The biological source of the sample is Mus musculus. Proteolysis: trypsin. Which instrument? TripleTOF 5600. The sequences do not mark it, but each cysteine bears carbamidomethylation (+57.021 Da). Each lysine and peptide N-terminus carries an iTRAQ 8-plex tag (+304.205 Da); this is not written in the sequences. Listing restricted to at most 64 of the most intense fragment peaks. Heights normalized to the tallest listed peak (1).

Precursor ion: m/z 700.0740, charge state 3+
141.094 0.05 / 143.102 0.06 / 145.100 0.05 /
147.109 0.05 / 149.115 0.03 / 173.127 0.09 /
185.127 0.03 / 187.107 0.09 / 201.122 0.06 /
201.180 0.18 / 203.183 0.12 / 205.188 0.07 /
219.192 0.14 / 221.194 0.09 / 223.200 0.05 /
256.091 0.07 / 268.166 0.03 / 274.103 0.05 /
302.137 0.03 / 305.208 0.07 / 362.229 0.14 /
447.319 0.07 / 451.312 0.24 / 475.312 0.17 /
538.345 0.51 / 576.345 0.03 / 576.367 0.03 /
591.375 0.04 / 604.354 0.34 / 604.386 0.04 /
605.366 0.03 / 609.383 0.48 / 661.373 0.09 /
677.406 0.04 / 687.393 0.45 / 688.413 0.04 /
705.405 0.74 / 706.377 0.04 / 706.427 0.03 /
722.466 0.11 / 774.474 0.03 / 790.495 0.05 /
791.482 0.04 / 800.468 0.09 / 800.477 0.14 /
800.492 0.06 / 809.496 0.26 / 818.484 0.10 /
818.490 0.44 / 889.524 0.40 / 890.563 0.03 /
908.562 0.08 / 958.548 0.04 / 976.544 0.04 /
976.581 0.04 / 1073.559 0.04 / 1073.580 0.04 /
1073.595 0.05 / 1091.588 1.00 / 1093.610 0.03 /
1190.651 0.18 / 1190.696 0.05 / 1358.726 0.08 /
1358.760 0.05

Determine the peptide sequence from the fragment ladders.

Precursor m/z = 700.0740, charge = 3+, neutral mass = 2097.200 Da.

Here is the y series, read from the C-terminus and starting from water plus a proton (19.018):
y1 451.312: +432.294 = K(+304.21)
y2 538.345: +87.033 = S
y3 609.383: +71.038 = A
y4 722.466: +113.083 = L/I
y5 809.496: +87.030 = S
y6 908.562: +99.066 = V
How far from the last y ion to MH+? 1189.65 = residues left unassigned

b series, N-terminal end first, starting from the mass of a proton (1.007):
b1 362.229: +361.222 = G with the terminal +304.21
b2 475.312: +113.083 = L/I
b3 604.354: +129.042 = E
b4 705.405: +101.051 = T
b5 818.490: +113.085 = L/I
b6 889.524: +71.034 = A
b7 976.544: +87.020 = S
b8 1091.588: +115.044 = D
b9 1190.651: +99.063 = V

The peptide GLETIASDVVSLASK is the match, with a theoretical mass of 2097.214 Da. These steps cannot tell L from I.

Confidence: 99%
Labelled peaks: 173.127: internal-SL-CO, 185.127: internal-IA, 187.107: internal-VS, 201.122: internal-SL, 256.091: internal-ASD-H2O, 274.103: internal-ASD, 305.208: intact tag, 362.229: b1, 447.319: a2, 451.312: y1, 475.312: b2, 538.345: y2, 576.367: a3, 591.375: y3-H2O, 604.354: b3, 609.383: y3, 677.406: a4, 687.393: b4-H2O, 688.413: y11-H2O(2+), 705.405: b4, 722.466: y4, 790.495: a5, 791.482: y5-H2O, 800.477: b5-H2O, 809.496: y5, 818.490: b5, 889.524: b6, 890.563: y6-H2O, 908.562: y6, 958.548: b7-H2O, 976.544: b7, 1073.580: b8-H2O, 1091.588: b8, 1190.651: b9, 1358.760: b11-H2O